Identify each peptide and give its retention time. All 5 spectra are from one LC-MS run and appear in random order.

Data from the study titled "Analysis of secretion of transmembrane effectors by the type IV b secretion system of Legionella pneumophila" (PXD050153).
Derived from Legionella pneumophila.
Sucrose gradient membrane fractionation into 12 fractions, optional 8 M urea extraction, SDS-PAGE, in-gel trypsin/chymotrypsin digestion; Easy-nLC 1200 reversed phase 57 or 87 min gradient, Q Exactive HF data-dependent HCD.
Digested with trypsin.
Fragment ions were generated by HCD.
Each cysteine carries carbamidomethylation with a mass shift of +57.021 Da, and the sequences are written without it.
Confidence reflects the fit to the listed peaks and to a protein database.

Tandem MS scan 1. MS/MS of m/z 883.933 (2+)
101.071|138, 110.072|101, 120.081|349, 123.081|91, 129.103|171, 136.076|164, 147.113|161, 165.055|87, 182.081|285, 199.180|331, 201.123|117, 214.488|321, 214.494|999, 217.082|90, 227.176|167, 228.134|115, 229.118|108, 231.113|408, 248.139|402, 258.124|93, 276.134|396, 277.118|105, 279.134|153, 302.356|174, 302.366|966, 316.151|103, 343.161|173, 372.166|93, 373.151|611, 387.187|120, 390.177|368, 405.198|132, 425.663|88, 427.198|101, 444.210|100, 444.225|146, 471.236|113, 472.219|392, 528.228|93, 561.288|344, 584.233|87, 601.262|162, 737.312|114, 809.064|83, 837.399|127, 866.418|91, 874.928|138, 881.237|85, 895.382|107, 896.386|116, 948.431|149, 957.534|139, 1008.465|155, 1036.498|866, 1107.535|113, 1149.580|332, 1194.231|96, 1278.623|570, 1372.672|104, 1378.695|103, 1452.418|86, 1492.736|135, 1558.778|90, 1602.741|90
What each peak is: 1036.498: y9, 373.151: b3-NH3, 1278.623: y11, 248.139: a2, 276.134: b2, 472.219: b4-NH3, 390.177: b3, 120.081: imm(F), 561.288: y5, 1149.580: y10, 343.161: internal NVE, 129.103: y1-H2O, 601.262: b5-NH3, 147.113: y1, 948.431: y8-NH3, 101.071: a1, 874.928: p-H2O++, 405.198: y3, 837.399: y7, 387.187: y3-H2O, 201.123: internal VE-CO, 471.236: b4-H2O, 229.118: internal VE, 277.118: internal FE, 258.124: b2-H2O, 372.166: b3-H2O, 1602.741: b14-H2O
Ranked matches:
  QFNVEIAQFEGVEEK - confident, 99%
RT: 38.8 min

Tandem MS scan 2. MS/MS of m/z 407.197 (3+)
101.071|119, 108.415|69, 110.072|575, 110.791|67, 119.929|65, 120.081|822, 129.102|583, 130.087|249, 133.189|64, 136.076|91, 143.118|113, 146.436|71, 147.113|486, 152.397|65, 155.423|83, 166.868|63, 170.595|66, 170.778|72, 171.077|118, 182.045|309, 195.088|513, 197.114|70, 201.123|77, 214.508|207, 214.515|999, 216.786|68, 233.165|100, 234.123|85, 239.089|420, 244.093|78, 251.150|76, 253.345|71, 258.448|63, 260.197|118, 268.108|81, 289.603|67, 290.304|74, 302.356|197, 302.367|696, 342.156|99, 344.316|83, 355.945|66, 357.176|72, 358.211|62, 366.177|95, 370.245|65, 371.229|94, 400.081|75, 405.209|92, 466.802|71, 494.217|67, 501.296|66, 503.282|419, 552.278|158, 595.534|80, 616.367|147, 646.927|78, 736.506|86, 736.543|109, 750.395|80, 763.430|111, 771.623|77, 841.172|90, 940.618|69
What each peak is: 120.081: imm(F), 129.102: y1-H2O, 110.072: imm(H), 147.113: y1, 503.282: y4, 130.087: y1-NH3, 616.367: y5, 101.071: imm(Q), 260.197: y2, 763.430: y6, 342.156: internal GHF, 371.229: y3-NH3, 357.176: internal IDQ, 370.245: y3-H2O
Ranked matches:
  DM[Oxidation]GHFIDQIK - confident, 99%
RT: 23.9 min

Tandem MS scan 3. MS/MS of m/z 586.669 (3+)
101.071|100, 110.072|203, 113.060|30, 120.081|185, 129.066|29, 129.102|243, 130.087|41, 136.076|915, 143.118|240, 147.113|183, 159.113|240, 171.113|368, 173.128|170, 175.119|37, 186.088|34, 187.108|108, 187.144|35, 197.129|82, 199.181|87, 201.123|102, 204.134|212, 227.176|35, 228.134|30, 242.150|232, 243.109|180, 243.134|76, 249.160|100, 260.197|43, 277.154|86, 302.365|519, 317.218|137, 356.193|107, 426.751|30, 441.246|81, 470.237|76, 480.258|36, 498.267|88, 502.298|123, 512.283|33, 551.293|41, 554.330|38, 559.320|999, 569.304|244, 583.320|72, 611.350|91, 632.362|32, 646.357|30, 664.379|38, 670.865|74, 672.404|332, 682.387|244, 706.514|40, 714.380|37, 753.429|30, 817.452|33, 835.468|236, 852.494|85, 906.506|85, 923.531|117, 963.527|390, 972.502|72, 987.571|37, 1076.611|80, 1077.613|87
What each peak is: 559.320: y6, 136.076: imm(Y), 963.527: y10, 171.113: b2, 672.404: y7, 682.387: b9, 569.304: b8, 129.102: y1-H2O, 143.118: a2, 159.113: y3++, 835.468: y8, 242.150: b3, 204.134: y2, 147.113: y1, 243.109: internal GGQ, 317.218: y3, 502.298: y5, 923.531: b12, 187.108: y2-NH3, 356.193: internal LGGQ, 101.071: imm(Q), 249.160: internal YL-CO, 498.267: b7, 199.181: internal LL-CO, 1077.613: y11 M+1, 277.154: internal YL, 852.494: b11, 906.506: y9, 441.246: b6, 1076.611: y11, 551.293: b8-H2O, 130.087: y1-NH3, 664.379: b9-H2O, 480.258: b7-H2O, 227.176: internal LL, 186.088: internal GQ, 228.134: internal LGG, 129.066: internal AG
Ranked matches:
  VAAAGAGALLGAYLGGQIGK - confident, 99%
RT: 47.3 min

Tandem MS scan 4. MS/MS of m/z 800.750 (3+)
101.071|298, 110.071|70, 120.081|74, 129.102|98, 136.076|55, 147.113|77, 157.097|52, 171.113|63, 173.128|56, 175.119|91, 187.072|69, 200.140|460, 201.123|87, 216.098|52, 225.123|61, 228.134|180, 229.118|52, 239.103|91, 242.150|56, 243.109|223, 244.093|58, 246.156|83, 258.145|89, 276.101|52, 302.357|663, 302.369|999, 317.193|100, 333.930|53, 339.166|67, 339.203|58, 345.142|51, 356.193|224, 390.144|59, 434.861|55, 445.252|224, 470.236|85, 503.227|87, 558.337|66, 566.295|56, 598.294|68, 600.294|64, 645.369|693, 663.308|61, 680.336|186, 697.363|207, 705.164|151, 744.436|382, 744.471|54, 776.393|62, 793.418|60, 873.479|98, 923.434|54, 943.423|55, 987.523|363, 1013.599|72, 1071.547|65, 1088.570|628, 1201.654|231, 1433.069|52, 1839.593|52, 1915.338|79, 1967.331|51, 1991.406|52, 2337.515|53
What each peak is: 645.369: y6, 1088.570: y10, 200.140: a2, 744.436: y7, 987.523: y9, 101.071: imm(Q), 1201.654: y11, 445.252: y4, 356.193: b3, 243.109: internal QN, 697.363: b6, 680.336: b6-NH3, 228.134: b2, 317.193: y3, 873.479: y8, 175.119: y1, 503.227: internal LNQM[Oxidation], 201.123: internal SI, 470.236: b4, 246.156: y2, 598.294: b5, 339.166: b3-NH3, 558.337: y5, 1071.547: y10-NH3, 793.418: b7-NH3, 390.144: internal NQM[Oxidation], 244.093: internal NE, 242.150: internal LQ, 173.128: internal SI-CO, 216.098: internal TN, 276.101: internal QM[Oxidation], 229.118: internal EV, 345.142: internal TNE
Ranked matches:
  NLQNQVLNQM[Oxidation]ITNEVSIQAAR - confident, 99%
RT: 36.0 min

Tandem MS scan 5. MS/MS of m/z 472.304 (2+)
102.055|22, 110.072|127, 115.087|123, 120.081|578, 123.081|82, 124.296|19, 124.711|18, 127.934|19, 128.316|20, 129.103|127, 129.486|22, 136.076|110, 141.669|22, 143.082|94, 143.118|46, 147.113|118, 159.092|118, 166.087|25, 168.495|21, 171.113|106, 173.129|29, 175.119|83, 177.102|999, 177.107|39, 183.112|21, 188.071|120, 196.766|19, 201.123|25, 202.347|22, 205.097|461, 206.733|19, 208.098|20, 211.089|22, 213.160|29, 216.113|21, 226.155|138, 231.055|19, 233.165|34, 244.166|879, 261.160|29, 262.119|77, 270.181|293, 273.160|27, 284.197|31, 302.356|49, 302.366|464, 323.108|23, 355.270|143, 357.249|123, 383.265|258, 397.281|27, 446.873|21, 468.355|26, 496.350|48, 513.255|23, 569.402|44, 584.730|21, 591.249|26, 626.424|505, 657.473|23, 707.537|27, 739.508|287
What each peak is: 177.102: a2, 244.166: y2, 120.081: imm(F), 626.424: y6, 205.097: b2, 270.181: internal GLV, 739.508: y7, 383.265: internal LGLV, 226.155: y2-H2O, 129.103: y1-H2O, 357.249: y3, 147.113: y1, 171.113: internal LG, 143.118: internal LG-CO, 569.402: y5, 233.165: internal FL-CO, 284.197: internal LGL, 261.160: internal FL, 213.160: internal LV
Ranked matches:
  GFLGLVIPK - confident, 99%
RT: 45.0 min